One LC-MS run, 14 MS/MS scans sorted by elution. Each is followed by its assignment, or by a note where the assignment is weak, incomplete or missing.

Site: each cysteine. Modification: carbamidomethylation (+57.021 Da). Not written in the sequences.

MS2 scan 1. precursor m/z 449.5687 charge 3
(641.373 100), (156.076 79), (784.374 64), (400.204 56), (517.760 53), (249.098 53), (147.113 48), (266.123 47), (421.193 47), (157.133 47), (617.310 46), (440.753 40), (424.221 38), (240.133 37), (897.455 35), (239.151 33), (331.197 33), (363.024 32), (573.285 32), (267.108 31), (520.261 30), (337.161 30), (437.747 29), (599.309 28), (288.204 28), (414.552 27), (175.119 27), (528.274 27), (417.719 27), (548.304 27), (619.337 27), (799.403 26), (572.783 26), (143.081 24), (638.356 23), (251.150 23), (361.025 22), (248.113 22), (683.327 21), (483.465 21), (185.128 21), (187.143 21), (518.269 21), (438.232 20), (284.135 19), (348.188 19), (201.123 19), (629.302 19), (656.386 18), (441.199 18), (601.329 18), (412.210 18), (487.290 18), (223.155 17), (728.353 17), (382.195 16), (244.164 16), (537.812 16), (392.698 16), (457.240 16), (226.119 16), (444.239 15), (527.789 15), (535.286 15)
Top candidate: NKDVAAEAVTGSGK (70%)
Marked peaks: y1 147.113; y4 348.188; y6 548.304; y7 619.337; b4 457.240; b5 528.274; b6 599.309; b7 728.353; b8 799.403; b8++ 400.204; y7-H2O 601.329; b2-NH3 226.119; b11-NH3++ 520.261

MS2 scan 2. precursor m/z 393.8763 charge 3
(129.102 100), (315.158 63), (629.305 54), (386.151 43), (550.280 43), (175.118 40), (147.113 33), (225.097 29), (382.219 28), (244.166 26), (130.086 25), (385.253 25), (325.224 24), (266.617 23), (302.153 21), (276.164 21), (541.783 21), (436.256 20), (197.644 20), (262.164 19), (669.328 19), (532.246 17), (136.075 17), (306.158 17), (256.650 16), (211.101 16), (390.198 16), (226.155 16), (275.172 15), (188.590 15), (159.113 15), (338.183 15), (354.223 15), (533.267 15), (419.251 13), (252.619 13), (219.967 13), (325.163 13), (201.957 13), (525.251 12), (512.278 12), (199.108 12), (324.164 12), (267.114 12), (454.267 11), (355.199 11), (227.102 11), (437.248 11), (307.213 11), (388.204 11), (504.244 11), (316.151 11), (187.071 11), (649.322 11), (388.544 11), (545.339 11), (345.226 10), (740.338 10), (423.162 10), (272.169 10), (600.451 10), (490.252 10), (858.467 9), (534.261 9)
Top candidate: no peptide assigned

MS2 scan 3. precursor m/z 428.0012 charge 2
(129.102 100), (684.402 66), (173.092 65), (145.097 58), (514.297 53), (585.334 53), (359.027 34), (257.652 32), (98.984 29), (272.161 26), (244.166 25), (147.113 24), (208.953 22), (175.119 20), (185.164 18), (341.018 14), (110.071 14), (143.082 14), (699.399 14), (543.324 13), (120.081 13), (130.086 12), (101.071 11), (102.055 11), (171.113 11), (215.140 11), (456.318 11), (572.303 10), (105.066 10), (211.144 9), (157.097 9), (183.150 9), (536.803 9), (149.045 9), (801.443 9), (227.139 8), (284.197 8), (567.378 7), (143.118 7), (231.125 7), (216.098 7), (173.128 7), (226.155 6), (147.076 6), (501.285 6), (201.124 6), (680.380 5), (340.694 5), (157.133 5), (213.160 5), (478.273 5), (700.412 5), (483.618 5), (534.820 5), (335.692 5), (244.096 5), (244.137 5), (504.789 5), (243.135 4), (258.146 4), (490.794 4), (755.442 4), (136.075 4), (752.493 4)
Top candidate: no confident match
Some peaks fit a peptide that may have been co-isolated: TAVAPIER/2 at m/z 428.75, with b2 173.092; y1 175.119; b3 272.161; y4 514.297; y5 585.334; y6 684.402; y7 755.442

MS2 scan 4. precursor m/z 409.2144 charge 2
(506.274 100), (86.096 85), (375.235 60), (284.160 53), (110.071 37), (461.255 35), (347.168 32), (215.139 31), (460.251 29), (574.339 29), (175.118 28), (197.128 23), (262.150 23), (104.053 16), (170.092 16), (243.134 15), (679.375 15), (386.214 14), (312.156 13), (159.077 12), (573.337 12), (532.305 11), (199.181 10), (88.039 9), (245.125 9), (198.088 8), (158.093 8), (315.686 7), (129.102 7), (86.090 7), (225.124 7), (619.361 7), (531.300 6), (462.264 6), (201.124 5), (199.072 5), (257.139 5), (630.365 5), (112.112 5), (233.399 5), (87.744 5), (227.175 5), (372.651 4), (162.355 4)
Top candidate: [Gln->pyro-Glu]-QSLFPSR (30%)
Marked peaks: y1 175.118; y2 262.150; y4 506.274; y5 619.361; b2 199.072; b3 312.156; y1-NH3 158.093; y2-NH3 245.125; a3 284.160; int(SL) 201.124; imm(L/I) 86.096

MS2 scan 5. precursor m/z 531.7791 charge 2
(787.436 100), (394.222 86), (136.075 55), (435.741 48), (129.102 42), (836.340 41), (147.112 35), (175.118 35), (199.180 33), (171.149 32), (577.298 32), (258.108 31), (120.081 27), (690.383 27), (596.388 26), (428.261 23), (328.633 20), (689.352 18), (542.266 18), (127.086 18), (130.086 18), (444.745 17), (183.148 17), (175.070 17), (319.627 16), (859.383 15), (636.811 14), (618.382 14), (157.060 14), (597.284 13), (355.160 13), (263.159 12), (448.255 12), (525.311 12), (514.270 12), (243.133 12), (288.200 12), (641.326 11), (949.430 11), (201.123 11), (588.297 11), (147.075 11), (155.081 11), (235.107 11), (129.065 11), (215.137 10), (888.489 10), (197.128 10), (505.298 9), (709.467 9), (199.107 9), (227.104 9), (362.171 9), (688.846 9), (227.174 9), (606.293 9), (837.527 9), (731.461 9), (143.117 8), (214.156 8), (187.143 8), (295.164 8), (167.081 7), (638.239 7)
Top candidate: SSTPIEMAVK (95%)
Marked peaks: y1 147.112; y4 448.255; y5 577.298; y6 690.383; y7 787.436; y7++ 394.222; y8 888.489; y8++ 444.745; b2 175.070; y1-H2O 129.102; y1-NH3 130.086; y8-H2O++ 435.741; b2-H2O 157.060; b3-H2O 258.108; b4-H2O 355.160; b6-H2O 597.284; a2 147.075; int(PIEMA) 542.266; int(PIEMAV) 641.326

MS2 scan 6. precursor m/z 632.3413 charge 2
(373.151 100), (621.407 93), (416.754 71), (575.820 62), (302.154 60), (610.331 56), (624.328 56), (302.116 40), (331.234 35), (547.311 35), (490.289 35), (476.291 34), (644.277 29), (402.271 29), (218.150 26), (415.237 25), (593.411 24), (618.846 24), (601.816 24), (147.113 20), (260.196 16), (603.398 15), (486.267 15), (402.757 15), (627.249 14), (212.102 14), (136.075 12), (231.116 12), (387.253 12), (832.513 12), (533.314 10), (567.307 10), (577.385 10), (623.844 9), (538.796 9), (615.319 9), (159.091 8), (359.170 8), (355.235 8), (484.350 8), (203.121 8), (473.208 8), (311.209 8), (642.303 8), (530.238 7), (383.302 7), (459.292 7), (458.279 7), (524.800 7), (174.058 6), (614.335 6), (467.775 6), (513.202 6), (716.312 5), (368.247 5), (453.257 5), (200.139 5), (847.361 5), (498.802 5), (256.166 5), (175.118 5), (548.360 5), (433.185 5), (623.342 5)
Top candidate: no reliable match

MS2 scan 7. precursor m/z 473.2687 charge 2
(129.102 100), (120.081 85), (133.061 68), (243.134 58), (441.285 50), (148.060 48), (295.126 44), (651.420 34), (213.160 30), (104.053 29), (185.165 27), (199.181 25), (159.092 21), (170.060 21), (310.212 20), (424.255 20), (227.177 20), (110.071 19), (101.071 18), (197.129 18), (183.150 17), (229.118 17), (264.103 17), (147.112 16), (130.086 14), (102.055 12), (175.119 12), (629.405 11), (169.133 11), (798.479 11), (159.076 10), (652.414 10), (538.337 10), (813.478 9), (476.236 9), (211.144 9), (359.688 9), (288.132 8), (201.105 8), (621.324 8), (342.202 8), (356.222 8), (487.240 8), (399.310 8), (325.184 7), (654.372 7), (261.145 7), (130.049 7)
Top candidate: none found

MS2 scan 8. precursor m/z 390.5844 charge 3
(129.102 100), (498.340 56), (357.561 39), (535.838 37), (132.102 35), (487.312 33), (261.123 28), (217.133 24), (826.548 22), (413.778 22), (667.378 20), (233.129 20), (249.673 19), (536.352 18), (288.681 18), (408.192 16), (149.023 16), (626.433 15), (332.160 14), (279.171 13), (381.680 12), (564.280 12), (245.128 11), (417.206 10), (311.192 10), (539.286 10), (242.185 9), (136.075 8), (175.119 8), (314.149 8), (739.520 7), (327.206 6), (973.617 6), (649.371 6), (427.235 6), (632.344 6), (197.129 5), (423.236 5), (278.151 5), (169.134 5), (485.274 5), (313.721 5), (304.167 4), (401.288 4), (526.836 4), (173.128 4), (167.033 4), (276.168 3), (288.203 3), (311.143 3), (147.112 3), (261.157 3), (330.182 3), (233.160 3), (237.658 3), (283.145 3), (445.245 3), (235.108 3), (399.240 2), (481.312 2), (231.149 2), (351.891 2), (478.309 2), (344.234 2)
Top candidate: KKSNTIIPLR (45%)
Marked peaks: y1 175.119; y2 288.203; y4 498.340; y4++ 249.673; b2++ 129.102; y4-NH3 481.312; b3-NH3 327.206

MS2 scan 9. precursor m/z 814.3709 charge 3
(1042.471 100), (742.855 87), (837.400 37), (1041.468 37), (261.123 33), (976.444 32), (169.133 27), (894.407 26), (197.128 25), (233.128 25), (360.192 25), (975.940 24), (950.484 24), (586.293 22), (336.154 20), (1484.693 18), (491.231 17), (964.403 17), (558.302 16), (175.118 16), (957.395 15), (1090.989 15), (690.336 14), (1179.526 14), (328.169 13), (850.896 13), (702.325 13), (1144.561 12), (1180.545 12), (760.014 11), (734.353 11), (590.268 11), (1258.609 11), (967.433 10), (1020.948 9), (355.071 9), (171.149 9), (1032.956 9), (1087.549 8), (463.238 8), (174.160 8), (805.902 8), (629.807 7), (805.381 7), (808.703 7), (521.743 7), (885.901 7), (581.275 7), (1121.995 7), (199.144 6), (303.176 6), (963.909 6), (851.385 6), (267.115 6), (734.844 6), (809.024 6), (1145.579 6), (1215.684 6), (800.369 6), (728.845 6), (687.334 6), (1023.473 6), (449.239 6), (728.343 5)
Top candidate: no reliable match

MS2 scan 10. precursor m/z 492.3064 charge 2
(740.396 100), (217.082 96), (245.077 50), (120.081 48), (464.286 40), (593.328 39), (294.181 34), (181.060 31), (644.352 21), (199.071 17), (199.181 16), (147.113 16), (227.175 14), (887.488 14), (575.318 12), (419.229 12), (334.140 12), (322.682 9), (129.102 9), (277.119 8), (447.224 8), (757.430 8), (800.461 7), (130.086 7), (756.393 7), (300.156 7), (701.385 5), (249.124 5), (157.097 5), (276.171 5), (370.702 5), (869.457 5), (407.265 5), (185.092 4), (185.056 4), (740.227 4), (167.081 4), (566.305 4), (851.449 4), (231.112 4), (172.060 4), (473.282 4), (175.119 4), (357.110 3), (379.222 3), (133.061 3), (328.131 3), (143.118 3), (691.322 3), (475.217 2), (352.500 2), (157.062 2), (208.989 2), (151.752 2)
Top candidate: not identified

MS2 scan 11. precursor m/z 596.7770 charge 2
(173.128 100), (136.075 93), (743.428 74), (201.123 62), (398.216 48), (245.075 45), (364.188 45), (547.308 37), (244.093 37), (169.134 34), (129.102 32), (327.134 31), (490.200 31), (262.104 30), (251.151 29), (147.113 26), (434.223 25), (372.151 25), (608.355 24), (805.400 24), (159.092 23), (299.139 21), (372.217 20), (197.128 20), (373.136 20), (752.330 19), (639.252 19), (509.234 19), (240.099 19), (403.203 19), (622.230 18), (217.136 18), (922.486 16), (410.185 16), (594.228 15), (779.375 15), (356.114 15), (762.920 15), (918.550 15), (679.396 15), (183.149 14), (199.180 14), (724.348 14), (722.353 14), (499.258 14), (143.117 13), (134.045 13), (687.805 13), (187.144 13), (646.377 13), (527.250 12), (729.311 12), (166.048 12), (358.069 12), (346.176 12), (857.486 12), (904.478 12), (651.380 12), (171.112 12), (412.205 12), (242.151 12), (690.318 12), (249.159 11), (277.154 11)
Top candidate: unidentified

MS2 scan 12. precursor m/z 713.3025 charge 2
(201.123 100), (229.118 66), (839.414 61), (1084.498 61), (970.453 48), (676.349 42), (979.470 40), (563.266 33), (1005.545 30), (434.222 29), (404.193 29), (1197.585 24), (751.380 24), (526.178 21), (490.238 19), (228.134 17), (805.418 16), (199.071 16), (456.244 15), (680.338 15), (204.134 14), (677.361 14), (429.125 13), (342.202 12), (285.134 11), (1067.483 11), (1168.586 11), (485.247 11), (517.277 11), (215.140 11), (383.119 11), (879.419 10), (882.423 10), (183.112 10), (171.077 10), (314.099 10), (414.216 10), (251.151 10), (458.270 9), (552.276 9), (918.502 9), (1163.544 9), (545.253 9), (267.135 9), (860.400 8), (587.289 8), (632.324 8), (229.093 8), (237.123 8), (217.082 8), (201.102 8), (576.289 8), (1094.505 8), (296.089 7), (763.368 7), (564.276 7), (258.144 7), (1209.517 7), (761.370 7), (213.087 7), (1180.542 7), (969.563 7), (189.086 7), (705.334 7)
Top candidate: no peptide assigned
Some peaks fit a peptide that may have been co-isolated: DLLNMYIETEGK/2 at m/z 713.35, with y2 204.134; b2 229.118; b3 342.202; y4 434.222; b4 456.244; y5 563.266; b5 587.289; y6 676.349; y7 839.414; y8 970.453; y9 1084.498; y10 1197.585

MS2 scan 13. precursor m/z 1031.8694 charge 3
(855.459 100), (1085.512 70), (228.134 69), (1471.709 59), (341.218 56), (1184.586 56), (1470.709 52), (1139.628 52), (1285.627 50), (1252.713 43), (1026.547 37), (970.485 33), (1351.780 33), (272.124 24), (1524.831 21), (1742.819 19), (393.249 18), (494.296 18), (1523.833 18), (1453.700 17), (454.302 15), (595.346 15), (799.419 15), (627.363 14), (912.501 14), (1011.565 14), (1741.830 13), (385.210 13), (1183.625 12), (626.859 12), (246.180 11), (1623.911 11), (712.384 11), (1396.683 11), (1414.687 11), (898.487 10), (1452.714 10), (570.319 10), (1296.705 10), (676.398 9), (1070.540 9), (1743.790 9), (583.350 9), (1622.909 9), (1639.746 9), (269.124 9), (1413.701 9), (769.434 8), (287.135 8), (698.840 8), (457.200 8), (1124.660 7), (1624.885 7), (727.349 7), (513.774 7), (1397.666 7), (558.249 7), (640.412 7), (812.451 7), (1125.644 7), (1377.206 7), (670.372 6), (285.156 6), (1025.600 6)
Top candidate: unassigned

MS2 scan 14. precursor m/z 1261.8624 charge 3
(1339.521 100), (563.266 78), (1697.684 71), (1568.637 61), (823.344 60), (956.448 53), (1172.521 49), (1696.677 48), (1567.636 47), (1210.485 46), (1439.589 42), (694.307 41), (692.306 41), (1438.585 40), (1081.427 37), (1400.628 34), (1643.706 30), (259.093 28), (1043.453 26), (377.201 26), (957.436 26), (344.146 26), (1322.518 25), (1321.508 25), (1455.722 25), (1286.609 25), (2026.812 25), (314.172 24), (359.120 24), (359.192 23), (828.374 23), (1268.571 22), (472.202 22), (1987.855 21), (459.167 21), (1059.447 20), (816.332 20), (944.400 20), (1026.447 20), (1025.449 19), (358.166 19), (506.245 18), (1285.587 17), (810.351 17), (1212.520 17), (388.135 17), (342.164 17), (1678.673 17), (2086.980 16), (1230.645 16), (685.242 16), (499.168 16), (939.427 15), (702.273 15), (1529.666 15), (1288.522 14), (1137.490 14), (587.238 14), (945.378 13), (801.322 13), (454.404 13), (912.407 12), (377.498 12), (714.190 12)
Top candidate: [Acetyl]-MADIDNKEQSELDQDLDDVEEVEEEEMGEETK (85%)
Marked peaks: y3 377.201; y4 506.245; y5 563.266; y6 694.307; y7 823.344; y9 1081.427; y10 1210.485; y12 1438.585; y13 1567.636; b6 702.273; b16++ 944.400; b18++ 1059.447; y3-H2O 359.192; b6-NH3 685.242; int(DID) 344.146; int(DQD) 359.120; int(EEE) 388.135; int(LDQD) 472.202; y12 isotope 1439.589; y13 isotope 1568.637

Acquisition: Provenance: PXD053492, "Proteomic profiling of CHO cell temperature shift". The sample was prepared from Cricetulus griseus. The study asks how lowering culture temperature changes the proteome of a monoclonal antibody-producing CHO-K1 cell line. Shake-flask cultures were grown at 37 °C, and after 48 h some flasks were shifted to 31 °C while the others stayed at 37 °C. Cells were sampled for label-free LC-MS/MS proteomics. Recorded for this sample: strain: CHO-K1 (monoclonal antibody producing); material: cells; medium: SFM-II; treatment: 37 °C (no shift). Digested with trypsin. Fragmentation was carried out by HCD, with Orbitrap Eclipse as the instrument.